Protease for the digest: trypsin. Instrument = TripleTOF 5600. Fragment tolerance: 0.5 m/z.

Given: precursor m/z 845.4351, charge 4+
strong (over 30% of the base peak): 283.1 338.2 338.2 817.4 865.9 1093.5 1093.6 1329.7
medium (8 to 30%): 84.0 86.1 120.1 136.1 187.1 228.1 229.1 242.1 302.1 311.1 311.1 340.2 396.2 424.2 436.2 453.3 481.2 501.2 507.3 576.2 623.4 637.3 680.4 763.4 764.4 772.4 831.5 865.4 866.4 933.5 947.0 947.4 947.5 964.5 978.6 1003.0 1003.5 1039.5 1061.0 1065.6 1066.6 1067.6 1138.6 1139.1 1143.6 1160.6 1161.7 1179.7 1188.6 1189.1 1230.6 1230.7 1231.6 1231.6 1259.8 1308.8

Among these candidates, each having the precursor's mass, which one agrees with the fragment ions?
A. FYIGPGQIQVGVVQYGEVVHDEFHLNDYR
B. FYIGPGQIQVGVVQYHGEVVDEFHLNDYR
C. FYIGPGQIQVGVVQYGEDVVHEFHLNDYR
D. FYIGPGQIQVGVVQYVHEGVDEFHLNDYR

C - FYIGPGQIQVGVVQYGEDVVHEFHLNDYR.

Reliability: 0.99
Assigned peaks:
338.2  y2
453.3  y3
680.4  y5
817.4  y6
964.5  y7
1093.6  y8
1230.6  y9
1329.7  y10
772.4  y12 2+
865.4  y14 2+
947.0  y15 2+
1138.6  y19 2+
1308.8  y22 2+
311.1  b2
424.2  b3
481.2  b4
763.4  b7
1160.6  b11
1259.8  b12
436.2  y3-NH3
283.1  a2
396.2  a3
1143.6  b21 2+ or b11-NH3
86.1  imm(L/I)
120.1  imm(F)
136.1  imm(Y)
1161.7  b11 isotope